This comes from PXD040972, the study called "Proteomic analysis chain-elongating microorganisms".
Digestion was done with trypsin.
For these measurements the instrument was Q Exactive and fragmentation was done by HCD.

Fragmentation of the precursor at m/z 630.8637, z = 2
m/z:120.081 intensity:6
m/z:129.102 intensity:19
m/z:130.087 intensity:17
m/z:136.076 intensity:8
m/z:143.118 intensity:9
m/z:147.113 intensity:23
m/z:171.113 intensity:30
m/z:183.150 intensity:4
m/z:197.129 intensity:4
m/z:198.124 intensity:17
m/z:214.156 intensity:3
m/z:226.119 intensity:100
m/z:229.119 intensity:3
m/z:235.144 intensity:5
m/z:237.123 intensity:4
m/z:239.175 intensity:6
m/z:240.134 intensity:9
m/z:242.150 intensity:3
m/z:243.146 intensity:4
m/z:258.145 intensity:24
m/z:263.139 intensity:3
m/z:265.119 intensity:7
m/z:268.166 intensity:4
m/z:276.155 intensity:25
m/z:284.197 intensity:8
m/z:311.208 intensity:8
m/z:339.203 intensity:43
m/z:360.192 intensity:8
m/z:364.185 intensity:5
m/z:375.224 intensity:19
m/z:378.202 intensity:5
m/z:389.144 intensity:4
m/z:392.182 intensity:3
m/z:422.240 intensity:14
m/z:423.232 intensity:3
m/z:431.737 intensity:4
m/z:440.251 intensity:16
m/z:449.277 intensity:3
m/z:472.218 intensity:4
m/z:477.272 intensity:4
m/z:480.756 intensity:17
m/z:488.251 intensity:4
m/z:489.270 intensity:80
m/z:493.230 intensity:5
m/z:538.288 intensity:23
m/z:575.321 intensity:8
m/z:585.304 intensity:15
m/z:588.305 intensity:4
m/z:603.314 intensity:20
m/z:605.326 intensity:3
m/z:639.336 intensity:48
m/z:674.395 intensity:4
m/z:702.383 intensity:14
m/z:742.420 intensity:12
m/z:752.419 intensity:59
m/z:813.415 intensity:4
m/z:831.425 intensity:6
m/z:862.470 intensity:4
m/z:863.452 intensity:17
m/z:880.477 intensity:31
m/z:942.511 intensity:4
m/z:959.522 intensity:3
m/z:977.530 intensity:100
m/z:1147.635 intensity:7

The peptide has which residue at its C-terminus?
Residue: lysine (K).

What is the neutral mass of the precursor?
M = (m/z − 1.00728) × 2 = 1259.713 Da.

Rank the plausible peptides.
1) LGIPQITYVEK - very high

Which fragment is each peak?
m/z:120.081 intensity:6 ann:?
m/z:129.102 intensity:19 ann:y1-H2O
m/z:130.087 intensity:17 ann:y1-NH3
m/z:136.076 intensity:8 ann:Imm-Y
m/z:143.118 intensity:9 ann:a2
m/z:147.113 intensity:23 ann:y1
m/z:171.113 intensity:30 ann:b2
m/z:183.150 intensity:4 ann:?
m/z:197.129 intensity:4 ann:?
m/z:198.124 intensity:17 ann:internal-PQ-CO
m/z:214.156 intensity:3 ann:internal-QI-CO
m/z:226.119 intensity:100 ann:internal-PQ
m/z:229.119 intensity:3 ann:internal-VE
m/z:235.144 intensity:5 ann:internal-YV-CO
m/z:237.123 intensity:4 ann:internal-TY-CO
m/z:239.175 intensity:6 ann:?
m/z:240.134 intensity:9 ann:?
m/z:242.150 intensity:3 ann:internal-QI
m/z:243.146 intensity:4 ann:?
m/z:258.145 intensity:24 ann:y2-H2O
m/z:263.139 intensity:3 ann:internal-YV
m/z:265.119 intensity:7 ann:internal-TY
m/z:268.166 intensity:4 ann:internal-GIP
m/z:276.155 intensity:25 ann:y2
m/z:284.197 intensity:8 ann:b3
m/z:311.208 intensity:8 ann:?
m/z:339.203 intensity:43 ann:internal-IPQ
m/z:360.192 intensity:8 ann:internal-ITY-H2O
m/z:364.185 intensity:5 ann:internal-TYV
m/z:375.224 intensity:19 ann:y3
m/z:378.202 intensity:5 ann:internal-ITY
m/z:389.144 intensity:4 ann:?
m/z:392.182 intensity:3 ann:internal-YVE
m/z:422.240 intensity:14 ann:?
m/z:423.232 intensity:3 ann:?
m/z:431.737 intensity:4 ann:y7-H2O^2
m/z:440.251 intensity:16 ann:internal-PQIT
m/z:449.277 intensity:3 ann:?
m/z:472.218 intensity:4 ann:?
m/z:477.272 intensity:4 ann:internal-ITYV
m/z:480.756 intensity:17 ann:y8-NH3^2
m/z:488.251 intensity:4 ann:?
m/z:489.270 intensity:80 ann:y8^2
m/z:493.230 intensity:5 ann:internal-TYVE
m/z:538.288 intensity:23 ann:y4
m/z:575.321 intensity:8 ann:?
m/z:585.304 intensity:15 ann:?
m/z:588.305 intensity:4 ann:?
m/z:603.314 intensity:20 ann:internal-PQITY
m/z:605.326 intensity:3 ann:?
m/z:639.336 intensity:48 ann:y5
m/z:674.395 intensity:4 ann:?
m/z:702.383 intensity:14 ann:internal-PQITYV
m/z:742.420 intensity:12 ann:?
m/z:752.419 intensity:59 ann:y6
m/z:813.415 intensity:4 ann:?
m/z:831.425 intensity:6 ann:?
m/z:862.470 intensity:4 ann:y7-H2O
m/z:863.452 intensity:17 ann:y7-NH3
m/z:880.477 intensity:31 ann:y7
m/z:942.511 intensity:4 ann:?
m/z:959.522 intensity:3 ann:y8-H2O
m/z:977.530 intensity:100 ann:y8
m/z:1147.635 intensity:7 ann:y10

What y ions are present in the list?
y1, y2, y3, y4, y5, y6, y7, y8 and y10.

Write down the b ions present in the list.
b2 and b3.

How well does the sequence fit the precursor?
The computed m/z is 630.8635; the error is therefore +0.2 ppm.